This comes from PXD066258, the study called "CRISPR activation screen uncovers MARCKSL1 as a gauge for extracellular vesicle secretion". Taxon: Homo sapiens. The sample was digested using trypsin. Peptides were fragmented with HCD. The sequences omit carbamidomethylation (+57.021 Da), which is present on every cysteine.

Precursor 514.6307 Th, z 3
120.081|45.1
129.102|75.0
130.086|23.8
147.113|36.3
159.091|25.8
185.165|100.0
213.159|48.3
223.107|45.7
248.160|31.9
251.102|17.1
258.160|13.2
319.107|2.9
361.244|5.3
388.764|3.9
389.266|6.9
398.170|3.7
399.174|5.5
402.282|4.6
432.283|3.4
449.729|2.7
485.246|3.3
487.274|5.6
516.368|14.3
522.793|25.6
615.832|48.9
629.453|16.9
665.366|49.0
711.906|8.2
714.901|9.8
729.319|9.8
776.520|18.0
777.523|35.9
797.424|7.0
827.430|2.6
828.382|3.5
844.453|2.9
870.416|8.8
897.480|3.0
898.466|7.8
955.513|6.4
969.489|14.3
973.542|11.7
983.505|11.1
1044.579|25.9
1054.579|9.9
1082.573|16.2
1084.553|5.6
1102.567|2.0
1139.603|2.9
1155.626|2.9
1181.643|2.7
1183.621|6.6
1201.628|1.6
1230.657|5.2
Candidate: LVVWAADRQAALTK
Conf.: 99%
Chemical formula: C70H116N20O19 | Monoisotopic mass: 1540.8726 Da | Intensity explained: 59% | Bonds covered: 9 of 13 | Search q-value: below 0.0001 | Source protein: Methylcrotonoyl-CoA carboxylase subunit alpha, mitochondrial (MCCC1, Q96RQ3) | Protein positions: 437-450 | Organism: Homo sapiens | Observed mass: 1540.870 Da
What each peak is: 129.102: y1-H2O | 130.086: y1-NH3 | 147.113: y1 | 159.091: imm W | 185.165: a2 | 213.159: b2 | 248.160: y2 | 361.244: y3 | 432.283: y4 | 487.274: y9++ | 522.793: y10++ | 615.832: y11++ | 665.366: y12++ | 714.901: y13++ | 973.542: y9 | 1044.579: y10 | 1181.643: b11 | 1230.657: y11